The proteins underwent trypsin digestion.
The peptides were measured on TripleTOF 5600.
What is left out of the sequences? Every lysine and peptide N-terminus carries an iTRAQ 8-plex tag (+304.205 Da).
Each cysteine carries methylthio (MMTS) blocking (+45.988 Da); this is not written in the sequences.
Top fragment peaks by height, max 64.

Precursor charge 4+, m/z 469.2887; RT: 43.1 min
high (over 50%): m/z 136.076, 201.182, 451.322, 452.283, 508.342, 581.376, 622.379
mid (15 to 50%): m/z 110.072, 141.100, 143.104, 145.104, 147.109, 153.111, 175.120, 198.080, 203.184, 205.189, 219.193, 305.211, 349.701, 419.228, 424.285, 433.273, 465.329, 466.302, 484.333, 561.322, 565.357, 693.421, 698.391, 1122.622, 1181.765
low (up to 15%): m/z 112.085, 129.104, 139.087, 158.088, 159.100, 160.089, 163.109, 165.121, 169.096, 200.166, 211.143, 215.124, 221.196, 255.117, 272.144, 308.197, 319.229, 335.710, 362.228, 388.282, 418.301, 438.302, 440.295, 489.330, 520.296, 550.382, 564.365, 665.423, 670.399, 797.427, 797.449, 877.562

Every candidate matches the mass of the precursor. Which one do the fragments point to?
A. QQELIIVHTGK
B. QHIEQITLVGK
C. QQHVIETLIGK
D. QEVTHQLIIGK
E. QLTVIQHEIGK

Candidate C.

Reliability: 99%
Marked peaks: immonium H (110.072); tag ion (305.211); b(3)(2+) (349.701); b(1) (433.273); y(1) (451.322); y(2) (508.342); b(6)(2+) (520.296); b(2) (561.322); a(3) (670.399); b(3) (698.391); b(4) (797.449); b(7)-18 (1122.622)